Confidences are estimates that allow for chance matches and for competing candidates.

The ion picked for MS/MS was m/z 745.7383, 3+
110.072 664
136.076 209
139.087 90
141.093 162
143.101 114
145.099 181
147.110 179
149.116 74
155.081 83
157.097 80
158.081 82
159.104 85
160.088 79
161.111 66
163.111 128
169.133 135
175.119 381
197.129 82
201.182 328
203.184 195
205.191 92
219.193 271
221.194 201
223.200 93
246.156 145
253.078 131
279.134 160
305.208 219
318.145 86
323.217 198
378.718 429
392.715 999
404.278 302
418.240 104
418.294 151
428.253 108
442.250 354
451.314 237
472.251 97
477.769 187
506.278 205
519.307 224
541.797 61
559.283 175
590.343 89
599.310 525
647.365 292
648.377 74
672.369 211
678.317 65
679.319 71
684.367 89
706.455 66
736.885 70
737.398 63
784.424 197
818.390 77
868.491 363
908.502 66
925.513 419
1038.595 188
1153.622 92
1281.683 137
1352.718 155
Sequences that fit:
1. [iTRAQ8plex]-VN[Deamidated]AGHVAGADLGPVISPEAR (99%)
Modifications: an iTRAQ 8-plex tag on the N-terminus and deamidation on N2
Calculated monoisotopic mass: 2234.1962 Da
Share of listed intensity explained: 57%
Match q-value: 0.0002
Labelled peaks: 110.07 = immonium H, 155.08 = internal GP, 169.13 = internal PV-CO, 175.12 = y1, 197.13 = internal PV, 246.16 = y2, 392.72 = b5++, 404.28 = b1, 442.25 = b6++, 472.25 = y4, 477.77 = b7++, 506.28 = b8++, 519.31 = b2, 541.80 = b9++, 559.28 = y5, 590.34 = b3, 599.31 = b10++, 647.37 = b4, 672.37 = y6, 684.37 = b12++, 784.42 = b5, 868.49 = y8, 925.51 = y9, 1038.60 = y10, 1153.62 = y11, 1281.68 = y13, 1352.72 = y14

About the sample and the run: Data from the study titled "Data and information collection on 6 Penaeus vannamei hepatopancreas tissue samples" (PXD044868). The biological material was derived from Penaeus vannamei. Conditions of this sample: material: hepatopancreas; treatment: white spot syndrome virus infection; time: 12 h post infection. The protein sample was treated with trypsin for digestion. Tandem mass spectra were obtained on Q Exactive HF.